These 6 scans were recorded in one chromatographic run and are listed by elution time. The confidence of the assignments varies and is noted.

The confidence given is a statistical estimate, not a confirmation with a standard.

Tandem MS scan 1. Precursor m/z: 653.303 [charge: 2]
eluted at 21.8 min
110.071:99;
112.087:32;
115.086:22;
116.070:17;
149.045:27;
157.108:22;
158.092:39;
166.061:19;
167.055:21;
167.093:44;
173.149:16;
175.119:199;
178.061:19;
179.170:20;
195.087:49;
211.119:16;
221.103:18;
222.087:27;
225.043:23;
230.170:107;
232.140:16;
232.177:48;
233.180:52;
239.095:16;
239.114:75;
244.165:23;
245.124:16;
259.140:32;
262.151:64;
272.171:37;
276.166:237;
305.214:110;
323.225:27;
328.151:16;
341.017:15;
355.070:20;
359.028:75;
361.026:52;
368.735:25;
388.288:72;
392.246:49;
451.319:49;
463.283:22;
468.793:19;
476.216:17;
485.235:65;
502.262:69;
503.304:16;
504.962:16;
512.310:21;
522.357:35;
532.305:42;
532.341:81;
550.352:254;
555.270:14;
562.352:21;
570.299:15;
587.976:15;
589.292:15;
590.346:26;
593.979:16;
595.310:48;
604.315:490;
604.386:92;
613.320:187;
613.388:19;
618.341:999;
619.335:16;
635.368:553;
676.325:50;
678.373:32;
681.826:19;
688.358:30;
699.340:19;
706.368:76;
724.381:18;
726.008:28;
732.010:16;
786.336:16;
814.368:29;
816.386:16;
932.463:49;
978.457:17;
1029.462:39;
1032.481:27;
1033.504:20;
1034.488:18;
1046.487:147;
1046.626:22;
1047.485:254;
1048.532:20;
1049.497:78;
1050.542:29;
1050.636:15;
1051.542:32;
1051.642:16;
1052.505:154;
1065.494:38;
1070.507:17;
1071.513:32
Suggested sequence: (+304.21)-SAS(+79.97)SSPETR (0.99)
Protein's organism: Homo sapiens
Fragment ions:
604.315 prec-H3PO4++
276.166 y2+
175.119 y1+
305.214 intact tag
706.368 b5-H3PO4+
502.262 y4+
485.235 y4-NH3+
676.325 y6+
932.463 b7-H3PO4+
392.246 b1+
532.305 b3-H3PO4+
158.092 y1-NH3+
112.087 immonium R-NH3
259.140 y2-NH3+
157.108 y1-H2O+
463.283 b2+
1033.504 b8-H3PO4+
816.386 y8-H3PO4+
328.151 int PET
619.335 b4-H3PO4+
786.336 b5-H2O+
589.292 y5+

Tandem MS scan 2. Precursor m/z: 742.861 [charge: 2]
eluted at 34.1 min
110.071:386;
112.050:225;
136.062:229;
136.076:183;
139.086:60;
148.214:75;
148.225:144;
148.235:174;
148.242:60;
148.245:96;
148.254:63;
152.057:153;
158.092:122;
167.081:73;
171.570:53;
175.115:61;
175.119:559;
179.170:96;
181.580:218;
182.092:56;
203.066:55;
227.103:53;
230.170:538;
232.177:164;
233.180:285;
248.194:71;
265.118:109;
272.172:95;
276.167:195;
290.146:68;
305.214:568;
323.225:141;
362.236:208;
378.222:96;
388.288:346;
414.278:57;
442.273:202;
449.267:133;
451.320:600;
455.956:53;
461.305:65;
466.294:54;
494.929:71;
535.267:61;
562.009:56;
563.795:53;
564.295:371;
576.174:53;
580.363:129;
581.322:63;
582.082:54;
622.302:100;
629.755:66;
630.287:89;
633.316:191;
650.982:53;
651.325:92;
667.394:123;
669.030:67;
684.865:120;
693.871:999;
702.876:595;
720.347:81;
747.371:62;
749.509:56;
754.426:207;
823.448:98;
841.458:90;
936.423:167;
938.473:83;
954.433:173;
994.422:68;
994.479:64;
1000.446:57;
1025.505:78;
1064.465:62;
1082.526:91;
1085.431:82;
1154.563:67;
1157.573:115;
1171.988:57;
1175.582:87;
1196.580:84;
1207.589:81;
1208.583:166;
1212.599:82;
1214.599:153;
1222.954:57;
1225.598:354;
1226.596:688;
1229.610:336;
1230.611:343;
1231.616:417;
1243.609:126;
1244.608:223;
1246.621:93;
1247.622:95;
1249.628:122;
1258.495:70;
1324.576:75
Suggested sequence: (+304.21)-GSDS(+79.97)SSEK(+304.21) (0.65) / (+304.21)-GSDSS(+79.97)SEK(+304.21) (0.35)
The doubt is over which residue is modified.
Protein's organism: Homo sapiens
Fragment ions for the first candidate:
693.871 prec-H3PO4++
451.320 y1+
305.214 intact tag
564.295 b3+
362.236 b1+
754.426 y4+
633.316 b4-H3PO4+
936.423 b7-H3PO4+
449.267 b2+
580.363 y2+
667.394 y3+
823.448 y5-H3PO4+
938.473 y6-H3PO4+
720.347 b5-H3PO4+
1025.505 y7-H3PO4+

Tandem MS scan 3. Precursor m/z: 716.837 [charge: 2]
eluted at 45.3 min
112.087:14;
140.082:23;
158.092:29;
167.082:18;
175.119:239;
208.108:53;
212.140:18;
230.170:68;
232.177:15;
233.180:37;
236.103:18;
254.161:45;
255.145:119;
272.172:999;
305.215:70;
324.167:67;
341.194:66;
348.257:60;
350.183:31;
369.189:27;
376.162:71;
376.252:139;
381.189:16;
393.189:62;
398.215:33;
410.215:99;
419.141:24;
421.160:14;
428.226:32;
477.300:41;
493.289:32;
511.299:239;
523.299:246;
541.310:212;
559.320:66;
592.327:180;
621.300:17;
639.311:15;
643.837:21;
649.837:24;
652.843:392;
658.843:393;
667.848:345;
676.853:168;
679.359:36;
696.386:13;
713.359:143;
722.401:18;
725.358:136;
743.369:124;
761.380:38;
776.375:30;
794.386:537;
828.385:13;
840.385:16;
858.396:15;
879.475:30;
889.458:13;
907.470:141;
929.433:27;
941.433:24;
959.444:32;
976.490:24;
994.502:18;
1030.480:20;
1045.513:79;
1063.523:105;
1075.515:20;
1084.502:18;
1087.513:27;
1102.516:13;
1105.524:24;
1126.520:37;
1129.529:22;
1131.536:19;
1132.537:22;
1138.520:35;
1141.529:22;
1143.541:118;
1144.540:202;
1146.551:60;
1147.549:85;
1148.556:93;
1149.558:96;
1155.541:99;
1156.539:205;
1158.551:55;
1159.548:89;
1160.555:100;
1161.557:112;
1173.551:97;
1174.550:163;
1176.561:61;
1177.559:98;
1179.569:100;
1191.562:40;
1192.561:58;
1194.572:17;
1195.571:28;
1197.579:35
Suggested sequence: (+304.21)-ATDSDLSS(+79.97)PR (0.99)
Protein's organism: Homo sapiens
Fragment ions:
272.172 y2+
794.386 b5+
667.848 prec-H3PO4++
175.119 y1+
541.310 y5-H3PO4+
592.327 b3+
907.470 b6+
376.252 b1+
743.369 y7-H3PO4+
255.145 y2-NH3+
1063.523 b8-H3PO4+
305.215 intact tag
341.194 y3-H3PO4+
348.257 a1+
254.161 y2-H2O+
477.300 b2+
679.359 b4+
428.226 y4-H3PO4+
959.444 y9-H3PO4+
879.475 a6+
776.375 b5-H2O+
158.092 y1-NH3+
419.141 int TDSD
976.490 b7-H2O+
994.502 b7+
858.396 y8-H3PO4+
112.087 immonium R-NH3
421.160 y3-H2O+
889.458 b6-H2O+

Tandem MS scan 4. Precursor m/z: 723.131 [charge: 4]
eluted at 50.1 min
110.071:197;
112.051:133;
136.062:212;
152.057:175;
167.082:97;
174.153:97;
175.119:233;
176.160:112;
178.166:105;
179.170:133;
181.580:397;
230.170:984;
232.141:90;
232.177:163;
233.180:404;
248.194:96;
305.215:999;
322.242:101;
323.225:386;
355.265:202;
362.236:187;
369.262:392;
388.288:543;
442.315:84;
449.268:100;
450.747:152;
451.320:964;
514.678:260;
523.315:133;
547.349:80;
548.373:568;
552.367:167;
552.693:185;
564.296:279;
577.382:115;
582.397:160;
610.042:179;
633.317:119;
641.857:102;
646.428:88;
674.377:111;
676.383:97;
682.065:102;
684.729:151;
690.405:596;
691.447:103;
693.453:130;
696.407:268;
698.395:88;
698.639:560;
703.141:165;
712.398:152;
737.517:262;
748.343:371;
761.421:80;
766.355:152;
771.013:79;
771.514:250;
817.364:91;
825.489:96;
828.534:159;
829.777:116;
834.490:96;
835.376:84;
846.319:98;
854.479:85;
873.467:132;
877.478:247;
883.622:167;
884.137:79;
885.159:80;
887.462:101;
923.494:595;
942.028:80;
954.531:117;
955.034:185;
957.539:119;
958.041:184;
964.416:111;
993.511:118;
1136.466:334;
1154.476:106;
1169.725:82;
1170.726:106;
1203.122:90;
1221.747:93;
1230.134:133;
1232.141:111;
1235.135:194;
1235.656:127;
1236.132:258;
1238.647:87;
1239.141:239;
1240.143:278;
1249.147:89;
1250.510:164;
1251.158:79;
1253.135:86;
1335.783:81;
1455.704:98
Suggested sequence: (+304.21)-GSDS(+79.97)DSEGDNPEK(+304.21)K(+304.21)K(+304.21) (0.65) / (+304.21)-GSDSDS(+79.97)EGDNPEK(+304.21)K(+304.21)K(+304.21) (0.30)
The doubt is over which residue is modified.
Protein's organism: Homo sapiens
Fragment ions for the first candidate:
305.215 intact tag
451.320 y1+
698.639 prec-H3PO4++++
748.343 b5-H3PO4+
1136.466 b9-H3PO4+
564.296 b3+
514.678 y5+++
771.514 y5++
362.236 b1+
552.693 y6+++
610.042 y8+++
883.622 y2+
1250.510 b10-H3PO4+
828.534 y6++
633.317 b4-H3PO4+
964.416 b7-H3PO4+
682.065 y10+++
449.268 b2+
846.319 b5+
442.315 y2++
835.376 b6-H3PO4+

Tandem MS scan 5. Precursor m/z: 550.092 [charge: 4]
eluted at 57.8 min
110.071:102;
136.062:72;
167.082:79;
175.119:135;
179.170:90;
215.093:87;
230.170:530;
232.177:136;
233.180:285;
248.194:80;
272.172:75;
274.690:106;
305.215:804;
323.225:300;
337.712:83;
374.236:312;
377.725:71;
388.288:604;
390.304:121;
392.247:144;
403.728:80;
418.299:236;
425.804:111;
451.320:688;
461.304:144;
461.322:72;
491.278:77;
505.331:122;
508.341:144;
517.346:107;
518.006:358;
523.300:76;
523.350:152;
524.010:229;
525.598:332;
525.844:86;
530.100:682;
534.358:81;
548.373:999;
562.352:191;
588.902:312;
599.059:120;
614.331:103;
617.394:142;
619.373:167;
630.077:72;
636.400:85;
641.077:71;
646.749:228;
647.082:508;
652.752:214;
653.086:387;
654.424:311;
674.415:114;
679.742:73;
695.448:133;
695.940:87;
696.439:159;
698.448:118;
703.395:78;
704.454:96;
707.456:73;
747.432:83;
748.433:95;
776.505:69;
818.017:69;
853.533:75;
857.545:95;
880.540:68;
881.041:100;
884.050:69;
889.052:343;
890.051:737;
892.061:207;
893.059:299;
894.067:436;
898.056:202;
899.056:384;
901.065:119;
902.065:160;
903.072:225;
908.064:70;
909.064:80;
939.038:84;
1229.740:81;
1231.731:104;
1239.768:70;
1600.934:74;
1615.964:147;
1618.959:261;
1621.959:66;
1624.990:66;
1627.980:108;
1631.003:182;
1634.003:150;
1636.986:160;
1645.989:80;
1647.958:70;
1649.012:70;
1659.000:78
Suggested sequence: (+304.21)-LK(+304.21)AEK(+304.21)S(+79.97)PK(+304.21) (0.99)
Protein's organism: Homo sapiens
Fragment ions:
548.373 y2+
305.215 intact tag
451.320 y1+
525.598 prec-H3PO4++++
418.299 b1+
617.394 y3-H3PO4+
390.304 a1+
425.804 b2++
274.690 y2++
525.844 b4++
461.322 b3++
776.505 b6-H3PO4++

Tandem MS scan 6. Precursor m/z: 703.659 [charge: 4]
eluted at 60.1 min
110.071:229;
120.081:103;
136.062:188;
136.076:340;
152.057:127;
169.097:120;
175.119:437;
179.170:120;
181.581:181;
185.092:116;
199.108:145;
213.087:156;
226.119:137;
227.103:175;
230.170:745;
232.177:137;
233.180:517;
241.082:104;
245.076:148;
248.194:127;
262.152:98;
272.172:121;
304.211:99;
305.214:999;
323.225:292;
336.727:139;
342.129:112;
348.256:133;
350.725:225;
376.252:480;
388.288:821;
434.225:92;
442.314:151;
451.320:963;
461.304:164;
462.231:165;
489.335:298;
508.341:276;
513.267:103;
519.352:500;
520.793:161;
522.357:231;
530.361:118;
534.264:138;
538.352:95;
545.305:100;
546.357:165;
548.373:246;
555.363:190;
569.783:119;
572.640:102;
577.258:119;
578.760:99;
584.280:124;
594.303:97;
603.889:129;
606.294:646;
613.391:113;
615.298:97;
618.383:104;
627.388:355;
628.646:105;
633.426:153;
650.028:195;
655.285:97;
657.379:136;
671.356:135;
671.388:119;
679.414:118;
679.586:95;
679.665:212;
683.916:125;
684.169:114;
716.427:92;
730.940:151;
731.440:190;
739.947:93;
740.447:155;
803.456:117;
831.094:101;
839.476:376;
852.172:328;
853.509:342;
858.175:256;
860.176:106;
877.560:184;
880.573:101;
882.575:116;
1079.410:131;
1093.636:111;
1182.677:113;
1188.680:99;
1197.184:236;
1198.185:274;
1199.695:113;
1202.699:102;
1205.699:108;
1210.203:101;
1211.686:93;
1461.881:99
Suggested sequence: (+304.21)-AIGSTSK(+304.21)PQES(+79.97)PK(+304.21)GK(+304.21) (0.55) / (+304.21)-AIGS(+79.97)TSK(+304.21)PQESPK(+304.21)GK(+304.21) (0.25) / (+304.21)-AIGST(+79.97)SK(+304.21)PQESPK(+304.21)GK(+304.21) (0.10) / (+304.21)-AIGSTS(+79.97)K(+304.21)PQESPK(+304.21)GK(+304.21) (0.05)
The doubt is over which residue is modified.
Protein's organism: Homo sapiens
Fragment ions for the first candidate:
305.214 intact tag
451.320 y1+
519.352 y4++
376.252 b1+
627.388 b7++
489.335 b2+
508.341 y2+
731.440 b9-H2O++ isotope
546.357 b3+
740.447 b9++ isotope
730.940 b9-H2O++
348.256 a1+
803.456 b6-H2O+
618.383 b7-H2O++
739.947 b9++
716.427 b5-H2O+

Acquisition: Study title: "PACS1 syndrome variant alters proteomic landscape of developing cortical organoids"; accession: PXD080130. The sample was sourced from Homo sapiens. Sample conditions: material: cortical organoids. Enzymatic digestion was performed using trypsin. Recorded with HCD fragmentation (instrument: Orbitrap Fusion Lumos).